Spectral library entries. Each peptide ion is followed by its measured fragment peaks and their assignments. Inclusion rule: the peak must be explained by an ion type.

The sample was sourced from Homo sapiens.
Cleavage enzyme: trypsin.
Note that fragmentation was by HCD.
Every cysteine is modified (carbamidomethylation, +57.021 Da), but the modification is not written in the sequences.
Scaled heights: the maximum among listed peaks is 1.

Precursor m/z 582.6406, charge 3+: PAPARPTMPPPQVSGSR
141.102=0.377 (a2)
169.097=0.239 (b2)
175.119=0.102 (y1)
195.113=0.037 (internal PP)
199.108=0.027 (internal PT)
226.119=0.030 (internal PQ)
319.173=0.025 (y3)
325.200=0.079 (internal PAR)
365.696=0.074 (y7^2+)
406.204=0.073 (y4)
411.718=0.081 (b8^2+)
414.222=0.225 (y8^2+)
460.244=0.078 (b9^2+)
462.748=0.101 (y9^2+)
493.290=0.028 (b5)
505.273=0.094 (y5)
508.773=0.028 (b10^2+)
633.331=0.076 (y6)
654.340=0.203 (internal PARPTM)
730.386=0.428 (y7)
740.891=0.041 (y14^2+)
780.908=0.026 (y15-17^2+)
789.415=1.000 (y15^2+)
794.436=0.138 (a8)
810.415=0.030 (y8-17)
822.429=0.333 (b8)
824.934=0.273 (y16^2+)
827.437=0.282 (y8)
924.492=0.127 (y9)
1253.631=0.071 (y12)
Confidence: 0.99

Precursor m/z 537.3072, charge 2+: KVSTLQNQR
175.119=0.080 (y1)
200.176=0.037 (a2)
210.160=0.036 (b2-18)
211.144=0.030 (b2-17)
228.171=0.059 (b2)
400.193=0.033 (y3-17)
417.220=0.030 (y3)
528.799=0.037 (p-17^2+)
545.280=0.098 (y4)
658.363=0.086 (y5)
759.411=0.131 (y6)
828.433=0.042 (y7-18)
829.417=0.036 (y7-17)
846.443=1.000 (y7)
945.512=0.371 (y8)
Confidence: 0.99

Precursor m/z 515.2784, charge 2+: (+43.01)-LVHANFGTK
110.072=0.560 (H immonium)
120.081=0.174 (F immonium)
129.103=0.545 (a1)
130.087=0.179 (y1-17)
147.113=0.269 (y1)
157.097=0.429 (b1)
209.103=0.051 (internal HA)
237.135=0.066 (internal VH)
248.161=0.068 (y2)
256.165=0.045 (b2)
305.182=0.085 (y3)
378.693=0.046 (y7-18^2+)
387.698=1.000 (y7^2+)
393.225=0.092 (b3)
437.233=0.252 (y8^2+)
442.221=0.031 (b8^2+)
452.252=0.041 (y4)
470.214=0.036 (internal HANF)
506.765=0.147 (p-17^2+)
566.292=0.112 (y5)
578.304=0.046 (b5)
637.330=0.425 (y6)
756.377=0.054 (y7-18)
774.388=0.435 (y7)
782.391=0.031 (b7)
873.453=0.065 (y8)
Confidence: 0.99

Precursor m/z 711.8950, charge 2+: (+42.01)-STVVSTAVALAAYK
102.055=0.123 (a1)
129.102=0.072 (y1-18)
147.113=0.092 (y1)
187.108=0.050 (internal VS)
203.103=0.248 (a2)
213.087=1.000 (b2-18)
231.098=0.519 (b2)
242.150=0.056 (internal AVA)
256.167=0.061 (internal ALA)
302.173=0.083 (a3)
310.177=0.152 (y2)
312.155=0.622 (b3-18)
327.203=0.052 (internal ALAA)
330.167=0.277 (b3)
359.194=0.111 (internal VSTA)
381.212=0.216 (y3)
452.252=0.239 (y4)
565.337=0.137 (y5)
636.372=0.237 (y6)
670.336=0.063 (b7-18)
735.440=0.154 (y7)
806.472=0.090 (y8)
907.522=0.186 (y9)
994.552=0.463 (y10)
1093.627=0.345 (y11)
1192.695=0.080 (y12)
Confidence: 0.99